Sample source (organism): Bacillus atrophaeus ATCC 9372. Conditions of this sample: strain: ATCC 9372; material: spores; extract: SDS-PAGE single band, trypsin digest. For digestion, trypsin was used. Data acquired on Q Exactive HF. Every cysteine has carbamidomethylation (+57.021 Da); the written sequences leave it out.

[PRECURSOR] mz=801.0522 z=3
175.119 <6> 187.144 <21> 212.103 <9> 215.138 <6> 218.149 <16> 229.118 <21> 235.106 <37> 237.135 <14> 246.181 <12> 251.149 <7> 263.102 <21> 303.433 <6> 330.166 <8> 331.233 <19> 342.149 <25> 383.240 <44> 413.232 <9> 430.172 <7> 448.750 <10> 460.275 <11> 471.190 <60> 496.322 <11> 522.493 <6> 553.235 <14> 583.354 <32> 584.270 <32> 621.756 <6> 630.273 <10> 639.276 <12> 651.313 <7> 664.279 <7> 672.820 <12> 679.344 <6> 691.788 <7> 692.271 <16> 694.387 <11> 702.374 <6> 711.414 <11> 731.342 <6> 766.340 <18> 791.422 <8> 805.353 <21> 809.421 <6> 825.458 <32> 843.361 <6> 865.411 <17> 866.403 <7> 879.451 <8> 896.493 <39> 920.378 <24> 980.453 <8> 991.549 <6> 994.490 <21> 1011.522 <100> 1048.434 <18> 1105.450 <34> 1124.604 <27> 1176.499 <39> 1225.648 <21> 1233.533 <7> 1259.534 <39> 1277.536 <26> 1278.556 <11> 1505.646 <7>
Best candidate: DFYEHLDQGATIDANQSIHVK, very strong, 99%
Calculated monoisotopic mass: 2400.1346 Da; Intensity explained: 69%; Bonds covered: 16 of 20; Protein: YcgI (BATR1942_20200, A0ABM5M489); Taxon: Bacillus atrophaeus; Observed mass: 2400.135 Da; Residues whose order the peaks leave open: D1-F2, Y3-H5, V20-K21
Matched peaks: 246.181 -> y2 | 383.240 -> y3 | 496.322 -> y4 | 583.354 -> y5 | 711.414 -> y6 | 825.458 -> y7 | 413.232 -> y7++ | 896.493 -> y8 | 448.750 -> y8++ | 1011.522 -> y9 | 1124.604 -> y10 | 1225.648 -> y11 | 263.102 -> b2 | 692.271 -> b5 | 805.353 -> b6 | 920.378 -> b7 | 1048.434 -> b8 | 1105.450 -> b9 | 553.235 -> b9++ | 1176.499 -> b10 | 1277.536 -> b11 | 639.276 -> b11++ | 1505.646 -> b13 | 694.387 -> y6-NH3 | 994.490 -> y9-NH3 | 1259.534 -> b11-H2O | 630.273 -> b11-H2O++ | 235.106 -> a2 | 187.144 -> TI-CO internal | 215.138 -> TI internal | 229.118 -> LD internal | 237.135 -> HV internal | 251.149 -> HL internal | 330.166 -> TID internal | 430.172 -> YEH internal